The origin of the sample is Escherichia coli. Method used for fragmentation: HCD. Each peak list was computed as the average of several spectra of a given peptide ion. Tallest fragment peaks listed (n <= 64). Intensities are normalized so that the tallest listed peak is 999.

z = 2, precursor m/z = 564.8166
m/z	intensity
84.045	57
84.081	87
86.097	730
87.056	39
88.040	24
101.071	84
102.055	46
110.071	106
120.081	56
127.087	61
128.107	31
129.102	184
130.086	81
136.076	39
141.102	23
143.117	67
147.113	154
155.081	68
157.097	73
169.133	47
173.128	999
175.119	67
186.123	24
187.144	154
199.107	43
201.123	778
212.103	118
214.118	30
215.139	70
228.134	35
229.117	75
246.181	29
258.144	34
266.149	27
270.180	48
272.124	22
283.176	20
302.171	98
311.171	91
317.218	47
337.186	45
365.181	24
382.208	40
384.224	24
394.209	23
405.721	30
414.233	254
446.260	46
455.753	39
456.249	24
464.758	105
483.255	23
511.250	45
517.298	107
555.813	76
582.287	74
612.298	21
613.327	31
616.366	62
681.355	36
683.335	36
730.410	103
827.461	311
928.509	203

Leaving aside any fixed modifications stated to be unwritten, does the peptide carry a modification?
No, none.

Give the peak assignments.
84.045 is imm(E-H2O), 84.081 is imm(K-NH3), 87.056 is imm(N), 102.055 is imm(E), 129.102 is y1-H2O, 130.086 is y1-NH3, 147.113 is y1, 173.128 is a2, 186.123 is int NV-CO, 199.107 is int TP, 201.123 is b2, 212.103 is int PN, 214.118 is int NV, 246.181 is y2, 272.124 is int AEA, 302.171 is b3, 311.171 is int PNV, 317.218 is y3, 382.208 is int PNVA, 405.721 is y8-NH3++, 414.233 is y8++, 446.260 is y4, 455.753 is y9-H2O++, 456.249 is y9-NH3++, 464.758 is y9++, 511.250 is int PNVAE, 517.298 is y5, 555.813 is p-H2O++, 582.287 is int PNVAEA, 616.366 is y6, 730.410 is y7, 827.461 is y8, 928.509 is y9

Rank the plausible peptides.
TVTPNVAEAVK (almost certain, 99%)

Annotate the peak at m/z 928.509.
m/z 928.509 is due to y9, that is, the last 9 residues (TPNVAEAVK), charge 1+.

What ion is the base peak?
The annotation at m/z 173.128 is a2, which stands for the first 2 residues (TV), charge 1+, minus CO.